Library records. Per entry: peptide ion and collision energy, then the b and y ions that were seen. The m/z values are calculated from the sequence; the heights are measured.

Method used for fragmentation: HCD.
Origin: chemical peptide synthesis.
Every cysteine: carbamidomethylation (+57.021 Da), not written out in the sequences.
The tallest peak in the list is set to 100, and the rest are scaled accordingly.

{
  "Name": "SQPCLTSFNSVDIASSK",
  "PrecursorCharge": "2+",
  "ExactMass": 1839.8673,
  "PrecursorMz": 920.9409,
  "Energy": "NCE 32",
  "mzs": [147.113, 216.098, 234.145, 321.177, 392.214, 505.298, 586.265, 620.325, 719.393, 764.869, 806.425, 813.396, 920.468, 1067.537, 1154.569, 1255.616, 1368.701, 1528.731, 1625.784],
  "intensities": [4, 17, 5, 11, 14, 11, 2, 12, 3, 1, 7, 34, 100, 11, 17, 28, 13, 4, 11],
  "ann": ["y1", "b2", "y2", "y3", "y4", "y5", "b5", "y6", "y7", "y14++", "y8", "y15++", "y9", "y10", "y11", "y12", "y13", "y14", "y15"]
}

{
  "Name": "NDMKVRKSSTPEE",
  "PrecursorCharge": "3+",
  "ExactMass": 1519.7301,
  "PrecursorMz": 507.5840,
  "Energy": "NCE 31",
  "mzs": [148.060, 230.077, 277.103, 361.118, 374.156, 436.742, 480.258, 516.770, 523.774, 574.298, 580.817, 588.281, 622.824, 646.337, 687.346, 703.851, 744.382, 1147.589],
  "intensities": [100, 22, 4, 7, 26, 1, 2, 2, 3, 61, 5, 4, 11, 19, 90, 15, 1, 2],
  "ann": ["y1", "b2", "y2", "b3", "y3", "b7++", "b8++", "y9++", "b9++", "b10++", "y10++", "b5", "b11++", "y11++", "b12++", "y12++", "b6", "b10"]
}

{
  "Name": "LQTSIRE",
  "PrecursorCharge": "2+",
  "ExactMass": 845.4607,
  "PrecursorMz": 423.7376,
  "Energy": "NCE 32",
  "mzs": [242.150, 304.162, 367.196, 417.246, 504.278, 605.325, 733.384],
  "intensities": [12, 7, 2, 5, 18, 100, 19],
  "ann": ["b2", "y2", "y6++", "y3", "y4", "y5", "y6"]
}

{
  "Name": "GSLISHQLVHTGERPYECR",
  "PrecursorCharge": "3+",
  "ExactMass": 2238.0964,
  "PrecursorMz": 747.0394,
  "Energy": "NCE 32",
  "mzs": [145.061, 175.119, 258.145, 335.150, 371.229, 440.708, 458.261, 533.740, 584.264, 652.794, 702.328, 723.378, 724.308, 758.405, 758.870, 822.899, 836.462, 880.409, 891.429, 934.945, 952.984, 991.487, 1048.029],
  "intensities": [3, 11, 27, 40, 4, 4, 4, 4, 8, 23, 23, 8, 14, 1, 47, 60, 4, 4, 42, 100, 4, 19, 3],
  "ann": ["b2", "y1", "b3", "y2", "b4", "y6++", "b5", "y8++", "y9++", "y10++", "y11++", "b7", "y5", "b14++", "y12++", "y13++", "b8", "y6", "y14++", "y15++", "b17++", "y16++", "y17++"]
}

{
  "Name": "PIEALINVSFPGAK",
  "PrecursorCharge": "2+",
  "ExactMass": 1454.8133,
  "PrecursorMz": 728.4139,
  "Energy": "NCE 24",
  "mzs": [147.113, 211.144, 275.171, 340.187, 372.224, 411.224, 519.293, 524.308, 606.325, 623.346, 637.392, 679.888, 705.393, 751.435, 819.436, 850.503, 932.520, 937.535, 1045.604, 1084.604, 1116.641, 1245.684, 1358.768],
  "intensities": [4, 48, 3, 44, 66, 68, 25, 72, 48, 5, 41, 3, 22, 11, 94, 20, 100, 11, 44, 7, 41, 76, 6],
  "ann": ["y1", "b2", "y3", "b3", "y4", "b4", "y5", "b5", "y6", "y12++", "b6", "y13++", "y7", "b7", "y8", "b8", "y9", "b9", "y10", "b10", "y11", "y12", "y13"]
}

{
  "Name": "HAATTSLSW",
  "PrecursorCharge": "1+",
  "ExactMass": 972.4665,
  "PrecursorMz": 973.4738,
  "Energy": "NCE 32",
  "mzs": [209.103, 280.140, 381.188, 482.236, 569.268, 682.352, 769.384],
  "intensities": [100, 46, 32, 21, 24, 24, 44],
  "ann": ["b2", "b3", "b4", "b5", "b6", "b7", "b8"]
}

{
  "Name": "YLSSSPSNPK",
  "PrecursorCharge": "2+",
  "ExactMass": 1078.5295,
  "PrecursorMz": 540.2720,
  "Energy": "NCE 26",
  "mzs": [244.166, 277.155, 364.187, 402.198, 458.740, 538.251, 542.293, 629.325, 716.357, 803.389, 916.473],
  "intensities": [5, 35, 6, 1, 1, 2, 19, 11, 14, 100, 6],
  "ann": ["y2", "b2", "b3", "y8++", "y9++", "b5", "y5", "y6", "y7", "y8", "y9"]
}

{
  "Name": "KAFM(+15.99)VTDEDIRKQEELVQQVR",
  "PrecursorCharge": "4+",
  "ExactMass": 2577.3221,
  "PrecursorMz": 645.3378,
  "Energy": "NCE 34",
  "mzs": [175.119, 200.139, 247.625, 265.656, 274.187, 315.190, 347.208, 347.683, 402.246, 494.243, 509.298, 530.305, 569.951, 590.655, 593.312, 612.965, 629.373, 650.659, 661.824, 694.359, 695.703, 725.872, 726.368, 742.457, 763.444, 789.901, 809.386, 820.958, 854.422, 871.500, 885.479, 918.943, 942.992, 975.485, 1000.542, 1025.020, 1043.050, 1053.456],
  "intensities": [30, 8, 3, 2, 7, 3, 7, 4, 26, 9, 13, 100, 2, 2, 9, 4, 58, 4, 3, 2, 3, 2, 2, 20, 21, 3, 8, 6, 3, 8, 10, 10, 11, 6, 4, 3, 9, 7],
  "ann": ["y1", "b2", "b4++", "y4++", "y2", "y5++", "b3", "b6++", "y3", "b4", "y12+++", "y4", "b14+++", "y14+++", "b5", "b15+++", "y5", "b16+++", "b11++", "b6", "y17+++", "b12++", "b18+++", "y6", "y12++", "b13++", "b7", "y13++", "b14++", "y7", "y14++", "b15++", "y15++", "b16++", "y8", "b17++", "y17++", "b9"]
}

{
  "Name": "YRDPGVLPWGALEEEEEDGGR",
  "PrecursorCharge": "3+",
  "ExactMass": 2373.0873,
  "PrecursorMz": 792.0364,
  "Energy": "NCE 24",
  "mzs": [175.119, 232.140, 289.162, 344.674, 401.216, 404.189, 435.199, 449.743, 525.205, 533.231, 542.782, 571.293, 581.747, 589.273, 606.812, 645.776, 662.274, 663.354, 688.341, 727.875, 738.815, 787.342, 791.317, 801.425, 843.884, 856.918, 893.418, 920.359, 921.439, 921.929, 985.960, 1049.402, 1084.557, 1141.579, 1162.486, 1212.616, 1233.523, 1290.544, 1325.700, 1454.743, 1476.624, 1573.677],
  "intensities": [5, 2, 13, 2, 6, 13, 5, 14, 2, 16, 6, 22, 10, 6, 54, 6, 22, 27, 38, 17, 2, 83, 16, 100, 21, 8, 3, 46, 3, 5, 3, 48, 10, 5, 17, 22, 8, 19, 5, 3, 5, 8],
  "ann": ["y1", "y2", "y3", "b6++", "b7++", "y4", "b3", "b8++", "y9++", "y5", "b9++", "b10++", "y10++", "b5", "b11++", "y12++", "y6", "b12++", "b6", "b13++", "y13++", "y14++", "y7", "b7", "y15++", "b15++", "y16++", "y8", "b16++", "y17++", "b17++", "y9", "b9", "b10", "y10", "b11", "y11", "y12", "b12", "b13", "y13", "y14"]
}

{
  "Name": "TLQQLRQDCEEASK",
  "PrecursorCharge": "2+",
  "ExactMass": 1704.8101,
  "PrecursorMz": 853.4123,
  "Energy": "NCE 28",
  "mzs": [147.113, 215.139, 234.145, 305.182, 343.198, 434.225, 471.256, 563.267, 572.282, 584.340, 636.804, 682.317, 701.325, 723.298, 736.844, 740.441, 746.346, 780.360, 802.888, 838.325, 868.500, 966.383, 983.527, 1122.484, 1235.568, 1272.600, 1363.627, 1401.643, 1472.680, 1491.686, 1559.712],
  "intensities": [49, 25, 100, 89, 20, 51, 16, 16, 4, 6, 20, 7, 40, 63, 21, 19, 68, 19, 19, 7, 16, 8, 92, 26, 17, 59, 17, 96, 91, 6, 46],
  "ann": ["y1", "b2", "y2", "y3", "b3", "y4", "b4", "y5", "b9++", "b5", "b10++", "y11++", "b11++", "y6", "b12++", "b6", "y12++", "b13++", "y13++", "y7", "b7", "y8", "b8", "y9", "y10", "b10", "y11", "b11", "b12", "y12", "b13"]
}